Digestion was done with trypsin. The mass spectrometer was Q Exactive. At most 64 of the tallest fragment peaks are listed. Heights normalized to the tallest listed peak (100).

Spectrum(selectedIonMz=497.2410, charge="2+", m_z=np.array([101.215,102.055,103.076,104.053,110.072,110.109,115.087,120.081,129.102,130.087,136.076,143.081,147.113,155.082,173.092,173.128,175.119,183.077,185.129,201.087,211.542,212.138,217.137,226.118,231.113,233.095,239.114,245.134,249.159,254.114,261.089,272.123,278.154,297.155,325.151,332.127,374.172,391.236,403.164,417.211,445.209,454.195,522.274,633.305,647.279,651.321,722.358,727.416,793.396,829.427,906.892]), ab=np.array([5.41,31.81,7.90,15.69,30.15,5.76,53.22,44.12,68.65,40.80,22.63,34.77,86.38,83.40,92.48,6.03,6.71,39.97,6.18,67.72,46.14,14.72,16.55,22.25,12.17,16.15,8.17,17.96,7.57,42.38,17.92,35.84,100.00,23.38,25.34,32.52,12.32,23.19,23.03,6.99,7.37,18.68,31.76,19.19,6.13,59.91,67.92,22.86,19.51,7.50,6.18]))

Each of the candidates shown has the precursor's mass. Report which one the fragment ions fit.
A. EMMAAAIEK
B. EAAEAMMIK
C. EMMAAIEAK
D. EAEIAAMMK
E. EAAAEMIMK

EAAAEMIMK, labeled E. Matches (b and y ions) = 2 for A, 7 for B, 3 for C, 4 for D and 9 for E.

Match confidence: almost certain, 99%
Assignments: a1 at 102.055, imm. M at 104.053, AA-CO internal at 115.087, y1-H2O at 129.102, y1-NH3 at 130.087, AA internal at 143.081, y1 at 147.113, a2 at 173.092, b2-H2O at 183.077, b2 at 201.087, MI-CO internal at 217.137, EM-CO internal at 233.095, MI internal at 245.134, b3-H2O at 254.114, EM internal at 261.089, b3 at 272.123, y2 at 278.154, b4-H2O at 325.151, AEM internal at 332.127, EMI internal at 374.172, y3 at 391.236, AAEM internal at 403.164, AEMI internal at 445.209, b5-H2O at 454.195, y4 at 522.274, y5-H2O at 633.305, y5 at 651.321, y6 at 722.358, y7 at 793.396